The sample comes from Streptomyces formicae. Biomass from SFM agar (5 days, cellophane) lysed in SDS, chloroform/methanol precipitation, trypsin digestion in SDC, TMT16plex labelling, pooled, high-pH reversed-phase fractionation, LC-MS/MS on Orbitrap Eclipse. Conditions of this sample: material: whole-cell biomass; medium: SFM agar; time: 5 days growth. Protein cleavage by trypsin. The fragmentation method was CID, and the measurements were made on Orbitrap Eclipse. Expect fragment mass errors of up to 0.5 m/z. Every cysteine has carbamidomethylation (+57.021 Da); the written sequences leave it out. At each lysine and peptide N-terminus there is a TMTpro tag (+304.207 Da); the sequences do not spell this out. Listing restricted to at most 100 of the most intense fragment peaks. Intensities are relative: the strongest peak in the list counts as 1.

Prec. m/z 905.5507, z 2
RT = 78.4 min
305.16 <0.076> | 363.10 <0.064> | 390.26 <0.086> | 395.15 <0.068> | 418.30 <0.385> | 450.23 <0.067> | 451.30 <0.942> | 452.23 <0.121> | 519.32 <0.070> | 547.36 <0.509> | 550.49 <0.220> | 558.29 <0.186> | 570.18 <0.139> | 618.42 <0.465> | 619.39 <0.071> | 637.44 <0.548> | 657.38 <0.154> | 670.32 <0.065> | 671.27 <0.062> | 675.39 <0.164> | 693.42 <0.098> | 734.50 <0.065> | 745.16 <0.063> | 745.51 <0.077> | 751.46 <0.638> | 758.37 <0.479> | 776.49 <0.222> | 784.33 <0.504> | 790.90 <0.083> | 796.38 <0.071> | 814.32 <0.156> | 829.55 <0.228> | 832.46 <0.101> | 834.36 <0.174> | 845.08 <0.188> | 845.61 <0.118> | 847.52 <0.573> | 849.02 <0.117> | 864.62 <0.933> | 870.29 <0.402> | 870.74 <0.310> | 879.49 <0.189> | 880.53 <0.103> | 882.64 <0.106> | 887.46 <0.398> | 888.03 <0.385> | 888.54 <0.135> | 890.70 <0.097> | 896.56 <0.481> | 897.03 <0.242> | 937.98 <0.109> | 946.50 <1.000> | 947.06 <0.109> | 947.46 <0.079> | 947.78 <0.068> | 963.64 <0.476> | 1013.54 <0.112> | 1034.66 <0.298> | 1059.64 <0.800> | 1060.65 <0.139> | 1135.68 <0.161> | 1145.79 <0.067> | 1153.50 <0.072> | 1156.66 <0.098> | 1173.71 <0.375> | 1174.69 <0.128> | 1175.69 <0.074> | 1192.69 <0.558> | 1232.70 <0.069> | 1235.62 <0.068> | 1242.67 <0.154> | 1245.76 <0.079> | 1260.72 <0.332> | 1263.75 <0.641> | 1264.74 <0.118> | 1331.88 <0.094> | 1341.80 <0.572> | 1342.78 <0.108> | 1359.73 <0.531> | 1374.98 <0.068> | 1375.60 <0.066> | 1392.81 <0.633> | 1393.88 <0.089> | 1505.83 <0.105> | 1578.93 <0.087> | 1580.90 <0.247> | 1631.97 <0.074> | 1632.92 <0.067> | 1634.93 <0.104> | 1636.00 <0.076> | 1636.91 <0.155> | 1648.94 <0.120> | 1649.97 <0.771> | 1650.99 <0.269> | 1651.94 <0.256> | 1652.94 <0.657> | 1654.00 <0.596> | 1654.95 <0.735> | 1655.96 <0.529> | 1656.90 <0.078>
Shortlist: {"LEAGTAVLNSVK": "high"}
Mass error: +0.6 ppm | Matched intensity: 57% | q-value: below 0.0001 | Protein match: Elongation factor G (fusA, A0A291QDD4) | Position in protein: 348-359 | Taxon: Streptomyces formicae | Order taken from the database: none
Annotated peaks: b7 (946.50) | y1 (451.30) | y5 (864.62) | b8 (1059.64) | y10 (1263.75) | y4 (751.46) | y11 (1392.81) | b6 (847.52) | b11-H2O (1341.80) | y9 (1192.69) | y3 (637.44) | b11 (1359.73) | b2 (547.36) | parent-H2O²⁺ (896.56) | b5-H2O (758.37) | y6 (963.64) | b3 (618.42) | b1 (418.30) | b9 (1173.71) | b10 (1260.72) | y7 (1034.66) | b6-H2O (829.55) | b5 (776.49) | y2 (550.49) | b4 (675.39) | y8 (1135.68) | b10-H2O (1242.67) | b4-H2O (657.38) | b8 M+1 (1060.65) | y1 M+1 (452.23) | y10 M+1 (1264.74) | b9-NH3 (1156.66) | y11 M+1 (1393.88) | a1 (390.26) | y10-H2O (1245.76) | a2 (519.32) | a10 (1232.70) | y4-NH3 (734.50)